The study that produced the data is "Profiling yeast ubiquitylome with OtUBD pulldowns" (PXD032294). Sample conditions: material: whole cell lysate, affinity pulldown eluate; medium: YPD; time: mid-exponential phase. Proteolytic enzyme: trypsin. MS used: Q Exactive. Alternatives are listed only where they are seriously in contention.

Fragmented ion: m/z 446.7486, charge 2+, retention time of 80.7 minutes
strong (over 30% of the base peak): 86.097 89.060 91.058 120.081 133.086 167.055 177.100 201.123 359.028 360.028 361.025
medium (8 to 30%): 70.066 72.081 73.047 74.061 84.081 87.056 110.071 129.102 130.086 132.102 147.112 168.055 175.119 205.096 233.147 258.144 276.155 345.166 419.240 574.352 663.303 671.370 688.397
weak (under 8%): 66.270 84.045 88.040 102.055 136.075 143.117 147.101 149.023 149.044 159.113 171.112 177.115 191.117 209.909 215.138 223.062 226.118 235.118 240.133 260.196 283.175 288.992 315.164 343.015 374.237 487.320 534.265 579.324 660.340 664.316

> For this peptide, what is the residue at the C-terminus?
Lysine, written K.

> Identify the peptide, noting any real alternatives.
GFNSLNLK
Confidence in the match: almost certain

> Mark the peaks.
120.081 imm F
86.097 imm L/I
177.100 a2
129.102 y1-H2O
84.081 imm K-NH3
688.397 y6
147.112 y1
130.086 y1-NH3
205.096 b2
574.352 y5
87.056 imm N
671.370 y6-NH3
260.196 y2
315.164 int(NSL)
487.320 y4
374.237 y3

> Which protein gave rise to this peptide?
Cell division control protein 4 (CDC4, P07834), residues 330 to 337.